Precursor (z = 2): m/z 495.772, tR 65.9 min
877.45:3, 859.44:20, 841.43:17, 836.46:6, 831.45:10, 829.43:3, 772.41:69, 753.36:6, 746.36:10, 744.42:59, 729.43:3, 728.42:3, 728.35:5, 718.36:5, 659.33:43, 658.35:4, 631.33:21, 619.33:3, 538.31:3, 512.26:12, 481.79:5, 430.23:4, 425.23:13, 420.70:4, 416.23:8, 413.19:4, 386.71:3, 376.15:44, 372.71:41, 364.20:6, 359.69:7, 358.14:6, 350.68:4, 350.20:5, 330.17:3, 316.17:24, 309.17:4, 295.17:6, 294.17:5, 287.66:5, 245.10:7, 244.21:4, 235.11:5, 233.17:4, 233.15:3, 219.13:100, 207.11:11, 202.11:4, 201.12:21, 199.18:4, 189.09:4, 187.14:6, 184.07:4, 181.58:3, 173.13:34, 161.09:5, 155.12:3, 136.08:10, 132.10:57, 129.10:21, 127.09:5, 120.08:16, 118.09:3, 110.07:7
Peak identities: 132.10 (y1 +L); 219.13 (y2 +S); 836.46 (y7); 425.23 (b4); 512.26 (b5 +S); 659.33 (b6 +F); 330.17 (b6(2+)); 772.41 (b7 +L); 386.71 (b7(2+)); 859.44 (b8 +S); 430.23 (b8(2+)); 201.12 (y2-H2O); 841.43 (b8-H2O); 127.09 (a2); 631.33 (a6); 744.42 (a7); 831.45 (a8); 207.11 (SF-CO internal); 235.11 (SF internal); 120.08 (imm. F)
First choice: GPNRSFLSL
Confidence: 99%
Mods: none | Molecular formula: C44H71N13O13 | Intensity explained: 58% | Backbone bonds with an ion: 6 of 8 | Protein match: Neurogenic locus notch homolog protein 2 (NOTCH2, Q04721) | Residues: 2086-2094 | Species: Homo sapiens | Observed mass: 989.529 Da | Residues the ladder does not order: G1-P2, N3-R4

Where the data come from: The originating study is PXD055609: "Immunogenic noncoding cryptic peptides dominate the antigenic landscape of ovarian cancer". The material is from Homo sapiens. Sample conditions: clinical group: metastatic ovarian cancer; extract: HLA class I immunopeptidome. The workflow contained no protease digestion step. These are HCD spectra acquired on Orbitrap Eclipse.